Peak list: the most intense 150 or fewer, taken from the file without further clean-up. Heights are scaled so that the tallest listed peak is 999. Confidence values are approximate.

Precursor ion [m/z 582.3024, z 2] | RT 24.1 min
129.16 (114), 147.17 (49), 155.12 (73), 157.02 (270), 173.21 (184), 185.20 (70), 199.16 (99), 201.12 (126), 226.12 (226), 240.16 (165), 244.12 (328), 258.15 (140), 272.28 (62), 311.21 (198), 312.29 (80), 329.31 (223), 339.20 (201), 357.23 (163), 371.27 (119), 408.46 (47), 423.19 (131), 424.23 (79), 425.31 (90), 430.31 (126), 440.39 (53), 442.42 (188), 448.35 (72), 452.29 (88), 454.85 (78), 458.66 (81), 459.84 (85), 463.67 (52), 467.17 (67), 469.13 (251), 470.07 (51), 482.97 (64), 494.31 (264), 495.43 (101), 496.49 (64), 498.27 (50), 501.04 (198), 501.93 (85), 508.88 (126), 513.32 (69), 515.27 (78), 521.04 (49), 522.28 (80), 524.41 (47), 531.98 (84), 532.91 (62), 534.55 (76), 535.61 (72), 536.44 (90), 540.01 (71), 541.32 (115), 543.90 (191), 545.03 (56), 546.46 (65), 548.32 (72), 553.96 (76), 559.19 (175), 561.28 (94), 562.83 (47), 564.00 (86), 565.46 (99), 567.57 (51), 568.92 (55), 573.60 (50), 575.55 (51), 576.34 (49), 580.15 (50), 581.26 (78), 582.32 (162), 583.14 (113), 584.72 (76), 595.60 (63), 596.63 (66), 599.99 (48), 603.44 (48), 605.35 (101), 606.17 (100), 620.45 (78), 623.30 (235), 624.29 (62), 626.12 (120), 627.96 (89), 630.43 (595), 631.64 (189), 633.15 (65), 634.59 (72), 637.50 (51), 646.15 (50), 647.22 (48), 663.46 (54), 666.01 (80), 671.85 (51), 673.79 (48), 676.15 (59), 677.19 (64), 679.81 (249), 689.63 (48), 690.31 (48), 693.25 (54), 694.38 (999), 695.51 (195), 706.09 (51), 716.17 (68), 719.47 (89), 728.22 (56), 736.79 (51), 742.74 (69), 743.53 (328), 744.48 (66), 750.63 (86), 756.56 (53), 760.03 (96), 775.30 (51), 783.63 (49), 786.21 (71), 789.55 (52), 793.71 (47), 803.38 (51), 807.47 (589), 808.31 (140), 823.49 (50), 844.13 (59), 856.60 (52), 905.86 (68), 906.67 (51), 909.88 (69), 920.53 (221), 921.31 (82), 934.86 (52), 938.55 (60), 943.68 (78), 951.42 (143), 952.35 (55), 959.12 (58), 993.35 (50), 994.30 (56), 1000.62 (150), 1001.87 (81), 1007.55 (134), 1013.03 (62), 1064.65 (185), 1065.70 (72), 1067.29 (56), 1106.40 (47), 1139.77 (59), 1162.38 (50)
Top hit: VGSLIAEAM[Oxidation]EK
Confidence: 0.99
Modified residues: oxidation on M9 | Calculated monoisotopic mass: 1162.5904 Da | Share of listed intensity explained: 33% | Bonds covered: 9 of 10 | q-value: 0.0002
Interpreted peaks: 129.16 -> a2 or y1-H2O, 147.17 -> y1, 157.02 -> b2, 226.12 -> b3-H2O, 244.12 -> b3, 258.15 -> y2-H2O, 329.31 -> a4, 339.20 -> b4-H2O, 357.23 -> b4, 423.19 -> y3, 452.29 -> b5-H2O, 494.31 -> y4, 495.43 -> y4 13C, 541.32 -> b6, 605.35 -> y5-H2O, 623.30 -> y5, 624.29 -> y5 13C, 694.38 -> y6, 695.51 -> y6 13C, 807.47 -> y7, 808.31 -> y7 13C, 920.53 -> y8, 1007.55 -> y9, 1064.65 -> y10, 1065.70 -> y10 13C

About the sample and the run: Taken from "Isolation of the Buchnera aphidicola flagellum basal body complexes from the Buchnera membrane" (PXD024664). Organism(s): Buchnera aphidicola str. APS (Acyrthosiphon pisum). The sample: strain: APS (symbiont of Acyrthosiphon pisum); material: Buchnera cells isolated from pea aphids; host: Acyrthosiphon pisum line LSR1, 4th instar. Cleaved with trypsin. The measurements were made on Orbitrap Fusion. Fragment masses are of low resolution, good to about 0.5 m/z.